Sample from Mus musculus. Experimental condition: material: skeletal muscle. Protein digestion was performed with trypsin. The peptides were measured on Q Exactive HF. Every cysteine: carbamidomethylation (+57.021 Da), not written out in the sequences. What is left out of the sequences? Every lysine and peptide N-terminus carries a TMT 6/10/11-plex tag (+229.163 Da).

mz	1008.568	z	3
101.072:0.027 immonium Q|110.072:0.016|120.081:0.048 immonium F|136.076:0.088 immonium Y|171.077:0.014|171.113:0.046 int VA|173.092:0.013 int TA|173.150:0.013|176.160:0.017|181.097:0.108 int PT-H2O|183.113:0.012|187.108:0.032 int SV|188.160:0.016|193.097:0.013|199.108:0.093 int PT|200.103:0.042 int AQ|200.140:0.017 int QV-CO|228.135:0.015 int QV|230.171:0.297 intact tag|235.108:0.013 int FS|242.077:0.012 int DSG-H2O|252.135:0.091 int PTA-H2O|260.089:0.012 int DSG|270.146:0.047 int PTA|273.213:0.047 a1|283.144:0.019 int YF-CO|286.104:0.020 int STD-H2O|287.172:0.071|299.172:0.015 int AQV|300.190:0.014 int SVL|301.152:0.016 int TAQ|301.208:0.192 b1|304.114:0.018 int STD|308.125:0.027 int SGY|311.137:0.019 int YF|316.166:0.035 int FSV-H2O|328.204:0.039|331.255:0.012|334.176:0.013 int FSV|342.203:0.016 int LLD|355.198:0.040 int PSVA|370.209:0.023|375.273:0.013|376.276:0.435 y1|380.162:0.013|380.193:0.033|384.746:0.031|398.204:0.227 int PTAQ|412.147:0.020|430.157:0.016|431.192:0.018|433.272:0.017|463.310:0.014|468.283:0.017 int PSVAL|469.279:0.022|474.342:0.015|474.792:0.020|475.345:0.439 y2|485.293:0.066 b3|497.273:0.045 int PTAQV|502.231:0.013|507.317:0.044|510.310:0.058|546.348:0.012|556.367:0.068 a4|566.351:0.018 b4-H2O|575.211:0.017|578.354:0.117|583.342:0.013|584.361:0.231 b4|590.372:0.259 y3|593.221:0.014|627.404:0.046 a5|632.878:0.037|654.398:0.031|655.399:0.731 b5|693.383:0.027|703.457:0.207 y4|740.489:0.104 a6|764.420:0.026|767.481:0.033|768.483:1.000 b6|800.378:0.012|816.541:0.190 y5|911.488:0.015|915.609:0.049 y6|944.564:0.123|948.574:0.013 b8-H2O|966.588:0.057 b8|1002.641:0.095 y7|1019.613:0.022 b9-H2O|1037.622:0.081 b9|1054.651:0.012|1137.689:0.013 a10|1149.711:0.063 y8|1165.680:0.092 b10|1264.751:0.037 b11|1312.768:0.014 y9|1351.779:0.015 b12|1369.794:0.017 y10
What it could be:
1. APSVALPTAQVSTDSGYFSVLLDVK: secure, 99%
Molecular formula: C132[13C]8H225N29[15N]2O42; Monoisotopic mass: 3022.6632 Da; Backbone bonds with an ion: 20 of 24; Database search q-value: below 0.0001; Protein: Heat shock protein beta-6 (Hspb6, Q5EBG6); Species: Mus musculus